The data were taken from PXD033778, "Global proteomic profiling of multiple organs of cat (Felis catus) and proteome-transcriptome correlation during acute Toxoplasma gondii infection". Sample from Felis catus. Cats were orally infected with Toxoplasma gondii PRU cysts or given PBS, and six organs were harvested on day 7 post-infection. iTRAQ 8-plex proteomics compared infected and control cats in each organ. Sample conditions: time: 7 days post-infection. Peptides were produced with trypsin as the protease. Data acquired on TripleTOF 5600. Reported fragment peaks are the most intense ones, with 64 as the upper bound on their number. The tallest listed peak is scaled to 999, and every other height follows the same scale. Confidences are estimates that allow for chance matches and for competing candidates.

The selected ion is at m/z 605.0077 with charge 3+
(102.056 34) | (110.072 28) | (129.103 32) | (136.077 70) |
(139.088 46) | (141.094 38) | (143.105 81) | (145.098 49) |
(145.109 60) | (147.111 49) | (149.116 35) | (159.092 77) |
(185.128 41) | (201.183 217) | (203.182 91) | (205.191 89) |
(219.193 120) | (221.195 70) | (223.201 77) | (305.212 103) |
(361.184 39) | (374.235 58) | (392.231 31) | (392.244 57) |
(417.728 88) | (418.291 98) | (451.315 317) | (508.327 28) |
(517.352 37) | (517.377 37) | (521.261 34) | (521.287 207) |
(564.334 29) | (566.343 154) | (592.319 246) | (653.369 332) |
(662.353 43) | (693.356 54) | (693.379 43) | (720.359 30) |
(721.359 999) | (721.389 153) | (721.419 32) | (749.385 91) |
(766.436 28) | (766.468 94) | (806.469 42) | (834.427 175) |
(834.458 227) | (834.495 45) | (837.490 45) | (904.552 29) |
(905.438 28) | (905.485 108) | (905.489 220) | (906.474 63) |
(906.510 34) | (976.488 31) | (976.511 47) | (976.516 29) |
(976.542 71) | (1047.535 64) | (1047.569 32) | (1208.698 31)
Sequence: [+304.2054]-SEAELAAALSDK[+304.2054] - 0.99
Molecular formula: C64[13C]14H133N19[15N]2O27
Theoretical neutral mass: 1812.0090 Da
Intensity explained: 52%
Cleavages seen: 11 of 11
Protein match: Lamin B2 (LMNB2, A0ABI7YKX7)
Position in protein: 171-182
Taxon: Felis catus
Assignments:
imm. E	102.06
LA internal	185.13
intact tag	305.21
b1	392.24
y1	451.32
b2	521.29
a3	564.33
y2	566.34
b3	592.32
y3	653.37
b4	721.36
y4	766.47
b5	834.46
y5	837.49
b6	905.49
b7	976.52
b8	1047.57